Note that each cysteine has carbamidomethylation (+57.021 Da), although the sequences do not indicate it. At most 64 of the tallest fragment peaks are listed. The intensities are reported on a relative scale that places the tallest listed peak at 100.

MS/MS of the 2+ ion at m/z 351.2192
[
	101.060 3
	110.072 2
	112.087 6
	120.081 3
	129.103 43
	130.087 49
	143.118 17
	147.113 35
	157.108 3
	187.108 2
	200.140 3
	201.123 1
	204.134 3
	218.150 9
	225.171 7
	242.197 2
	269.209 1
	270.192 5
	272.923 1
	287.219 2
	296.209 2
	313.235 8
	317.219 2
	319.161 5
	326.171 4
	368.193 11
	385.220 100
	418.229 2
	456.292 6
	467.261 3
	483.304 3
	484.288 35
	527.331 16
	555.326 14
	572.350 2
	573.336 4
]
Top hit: AAKNVAK [50%]; else KNAAVAK [5%]
Neutral mass: 700.424 Da
Fragment assignments for the leading candidate:
385.220 b4
130.087 y1-NH3
129.103 y1-H2O
147.113 y1
484.288 b5
527.331 a6
555.326 b6
368.193 b4-NH3
218.150 y2
456.292 a5
200.140 y2-H2O
467.261 b5-NH3
317.219 y3
201.123 y2-NH3

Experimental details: The protein sample was treated with trypsin for digestion.